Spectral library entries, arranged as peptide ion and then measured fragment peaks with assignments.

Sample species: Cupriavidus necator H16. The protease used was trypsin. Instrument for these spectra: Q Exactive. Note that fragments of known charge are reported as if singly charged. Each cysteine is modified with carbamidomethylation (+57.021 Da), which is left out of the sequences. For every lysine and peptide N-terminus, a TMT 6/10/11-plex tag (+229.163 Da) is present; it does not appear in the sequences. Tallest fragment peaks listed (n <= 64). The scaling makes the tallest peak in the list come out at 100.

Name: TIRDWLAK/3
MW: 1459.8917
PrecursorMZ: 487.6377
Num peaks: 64
110.0721 2
112.0878 1 imm(R-NH3)
115.0875 2
120.0816 3
132.0816 1
136.0765 2
159.0925 18 imm(W)
173.1504 2
175.1199 2
186.1537 2
221.1611 2
222.1580 2
230.1712 18 cleaved tag
274.1200 1
293.1947 2
331.2191 4 b1
376.2771 14 y1
428.8557 2
444.3039 3 b2
447.3144 29 y2
461.3298 1
490.3250 1
558.3831 1
560.3985 9 y3
583.3780 3 b3-NH3
583.3922 2
600.4056 6 b3
618.4152 4
643.4481 9
698.4050 18 b4-NH3
715.4328 19 b4
746.4780 6 y4
819.5205 2
856.4901 7
861.5032 3 y5
868.5093 1
873.5181 1 a5
884.4838 5 b5-NH3
901.5115 3 b5
949.5236 1
986.6012 5 a6
997.5695 1 b6-NH3
1000.5800 1 y6-NH3
1014.5974 3 b6
1057.6353 2 a7
1072.5640 1
1076.6161 2
1085.6327 4 b7
1103.6440 11
1130.6908 2 y7
1133.6385 3
1146.6481 2
1150.6688 3
1152.6631 8
1231.7388 5
1261.7590 2
1285.7500 1
1288.7599 8
1302.7743 8
1305.7828 57
1334.7802 2
1416.8774 2
1442.8932 2
1460.9036 100 p
P(correct): 0.99

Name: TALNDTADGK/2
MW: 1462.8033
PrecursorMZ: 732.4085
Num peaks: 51
110.0724 2
143.1188 1
173.1508 5
175.1199 3
175.1574 1
176.1608 2
186.1542 3
188.1608 1
204.1350 1
230.1717 30 cleaved tag
249.0997 1
267.1100 3
287.1929 2
303.2249 5 a1
329.2393 2
331.2197 12 b1
358.2308 1
374.2624 3 a2
376.2779 4 y1
384.2466 1 b2-H2O
402.2573 13 b2
428.3095 1
433.2996 35 y2
453.1898 1
487.3458 2 a3
515.3413 8 b3
548.3265 5 y3
619.3633 4 y4
629.3843 4 b4
720.4119 13 y5
723.4065 4 p-H2O++
744.4115 17 b5
835.4384 4 y6
845.4598 3 b6
916.4963 2 b7
949.4820 7 y7
1013.5047 2 b8-H2O
1031.5236 14 b8
1062.5656 4 y8
1088.5461 1 b9
1106.5557 1
1133.6039 6 y9
1234.6510 4
1264.6658 1
1291.6781 8
1305.6873 8
1308.6960 26
1401.7731 1
1419.7909 4
1446.7954 8
1463.8153 100 p
P(correct): 0.99

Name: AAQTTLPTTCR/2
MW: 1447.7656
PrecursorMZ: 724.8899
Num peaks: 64
101.0723 2 imm(Q)
110.0723 3
112.0880 4 imm(R-NH3)
115.0876 2
116.0719 2
120.0820 2
136.0766 3
143.1190 2
158.0934 5 y1-NH3
168.0779 2
171.1135 2
173.1507 5
175.1201 17 y1
186.1542 3
193.0983 8
200.1043 2
230.1716 35 cleaved tag
238.1205 3
262.0875 3
264.1357 2
273.2141 10 a1
282.1468 2
301.2091 18 b1
318.1249 5 y2-NH3
335.1523 2 y2
342.6983 2
344.2522 3 a2
349.1528 4
372.2470 10 b2
376.2785 4
395.2529 2
419.1732 3 y3-NH3
465.2764 2
472.3102 3 a3
477.2119 2
500.3058 6 b3
601.3528 6 b4
617.2738 9 y5-NH3
634.3010 9 y5
658.3740 2
674.4055 2 a5
684.3903 6 b5-H2O
702.4019 16 b5
702.8793 7
747.3826 4 y6
771.4600 2
787.4890 3 a6
797.4739 3 b6-H2O
815.4855 16 b6
848.4284 3 y7
859.4765 4
949.4806 5 y8
1077.5404 5 y9
1148.5748 10 y10
1219.6161 5
1249.6373 2
1250.6254 5
1276.6313 6
1291.6469 3
1293.6549 47
1357.7725 3
1384.7720 3
1430.7577 7
1448.7784 100 p
P(correct): 0.99

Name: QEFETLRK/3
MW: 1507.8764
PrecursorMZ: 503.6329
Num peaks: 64
101.0719 9 imm(Q)
102.0559 7 imm(E)
110.0722 10
112.0878 12 imm(R-NH3)
115.0875 4
116.0715 4
120.0816 19 imm(F)
136.0764 10
143.1187 5
155.0824 4
158.0932 8
159.0926 5
167.0935 4
172.1088 7
173.1505 8
175.1198 32
186.1540 7
187.1450 4
200.1038 4
230.1714 75 cleaved tag
247.1980 4
358.2305 8 b1
359.0299 4
359.2141 4
376.2773 30 y1
432.2365 5
433.3013 7
457.2991 4
472.2955 5
487.2718 15 b2
507.3181 4
515.3521 9 y2-NH3
538.2996 11
559.4359 21
573.3096 7
587.4309 11
628.4359 6 y3-NH3
634.3411 8 b3
644.3474 4
729.4836 4 y4-NH3
746.5119 13 y4
763.3845 12 b4
864.4308 4 b5
915.4726 4
920.4840 13
969.6154 28
997.5092 4
1004.5374 8
1022.6227 8 y6
1132.6842 9
1151.6274 27
1181.6256 4
1198.6626 6
1200.6499 11
1279.7290 4
1336.7489 11
1351.7870 16
1353.7708 75
1395.8113 13
1464.8699 4
1490.8778 4
1506.9084 31
1507.0125 5
1508.8929 100 p
P(correct): 0.99